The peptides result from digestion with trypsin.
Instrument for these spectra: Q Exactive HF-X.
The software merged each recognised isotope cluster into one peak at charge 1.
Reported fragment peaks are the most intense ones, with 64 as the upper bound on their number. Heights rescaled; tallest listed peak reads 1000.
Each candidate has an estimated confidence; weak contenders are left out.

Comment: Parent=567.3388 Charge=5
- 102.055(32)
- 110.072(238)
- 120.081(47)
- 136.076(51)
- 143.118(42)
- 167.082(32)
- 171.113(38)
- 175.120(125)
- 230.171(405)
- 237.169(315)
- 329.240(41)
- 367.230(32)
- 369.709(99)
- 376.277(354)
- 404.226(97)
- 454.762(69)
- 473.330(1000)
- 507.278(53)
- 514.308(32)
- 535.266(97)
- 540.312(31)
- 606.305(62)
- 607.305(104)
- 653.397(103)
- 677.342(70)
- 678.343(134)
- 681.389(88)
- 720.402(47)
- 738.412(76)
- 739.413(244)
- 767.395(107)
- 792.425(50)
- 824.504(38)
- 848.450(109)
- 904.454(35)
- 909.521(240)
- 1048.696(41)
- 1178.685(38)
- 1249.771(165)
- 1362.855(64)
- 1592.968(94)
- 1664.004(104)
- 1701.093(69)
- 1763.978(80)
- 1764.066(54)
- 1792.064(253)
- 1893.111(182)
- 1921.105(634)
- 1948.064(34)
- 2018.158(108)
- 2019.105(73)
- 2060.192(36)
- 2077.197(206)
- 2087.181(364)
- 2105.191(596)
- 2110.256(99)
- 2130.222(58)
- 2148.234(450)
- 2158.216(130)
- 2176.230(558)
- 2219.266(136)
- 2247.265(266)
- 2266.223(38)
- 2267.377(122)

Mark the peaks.
376.277 = y1, 473.330 = y2, 237.169 = y2(2+), 329.240 = b1, 1178.685 = b6, 1592.968 = b8, 1664.004 = b9, 1792.064 = b10, 1921.105 = b11, 2018.158 = b12, 2105.191 = b13, 2176.230 = b14, 2247.265 = b15, 2087.181 = b13-18, 2158.216 = b14-18, 1764.066 = a10, 1893.111 = a11, 2077.197 = a13, 2148.234 = a14, 2219.266 = a15, 102.055 = Imm-E, 120.081 = Imm-F, 230.171 = cleaved tag

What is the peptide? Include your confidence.
(+229.16)-VSEFK(+229.16)EGK(+229.16)AQEPSAAIPK(+229.16) (prob. 0.99)